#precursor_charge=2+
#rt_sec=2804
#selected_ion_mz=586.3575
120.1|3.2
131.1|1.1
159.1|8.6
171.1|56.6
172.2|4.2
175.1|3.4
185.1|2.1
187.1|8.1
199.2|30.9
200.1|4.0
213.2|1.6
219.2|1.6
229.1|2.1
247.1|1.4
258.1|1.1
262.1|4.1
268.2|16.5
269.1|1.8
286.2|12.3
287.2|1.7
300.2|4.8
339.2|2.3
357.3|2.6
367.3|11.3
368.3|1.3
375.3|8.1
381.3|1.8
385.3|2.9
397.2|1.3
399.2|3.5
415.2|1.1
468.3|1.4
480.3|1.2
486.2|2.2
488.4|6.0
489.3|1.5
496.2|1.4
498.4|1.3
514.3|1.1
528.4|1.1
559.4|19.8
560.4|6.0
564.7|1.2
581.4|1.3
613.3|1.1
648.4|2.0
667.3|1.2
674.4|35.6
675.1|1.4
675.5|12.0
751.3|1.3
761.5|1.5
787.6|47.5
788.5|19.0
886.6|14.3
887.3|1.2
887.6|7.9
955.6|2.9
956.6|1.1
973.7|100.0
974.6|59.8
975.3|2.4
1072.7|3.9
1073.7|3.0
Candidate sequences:
1. VVSVLDAILSR - almost certain
PTMs: none | Formula: C52H94N14O16 | Theoretical neutral mass: 1170.6972 Da | Backbone bonds with an ion: 10 of 10 | Protein match: Glycoside hydrolase family 42 N-terminal domain-containing protein (Nmar_1626, A9A644) | Location: 140-150 | Species: Nitrosopumilus maritimus | Observed mass: 1170.700 Da
Peaks accounted for: 973.7 y9, 974.6 y9 M+1, 171.1 a2, 787.6 y7, 674.4 y6, 199.2 b2, 559.4 y5, 788.5 y7 M+1, 268.2 b3-H2O, 886.6 y8, 286.2 b3, 367.3 b4-H2O, 375.3 y3, 488.4 y4, 560.4 y5 M+1, 262.1 y2, 1072.7 y10, 175.1 y1, 1073.7 y10 M+1, 385.3 b4, 955.6 y9-H2O, 489.3 y4 M+1, 368.3 b4-H2O M+1, 498.4 b5

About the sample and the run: The biological material was derived from Nitrosopumilus maritimus SCM1. Recorded for this sample: strain: SCM1; material: whole cells; medium: trace metal clean medium with 1 mM ammonia. The proteins underwent trypsin digestion. Analysis was carried out on Orbitrap Fusion. Low-resolution MS/MS; allow 0.5 m/z on fragment masses.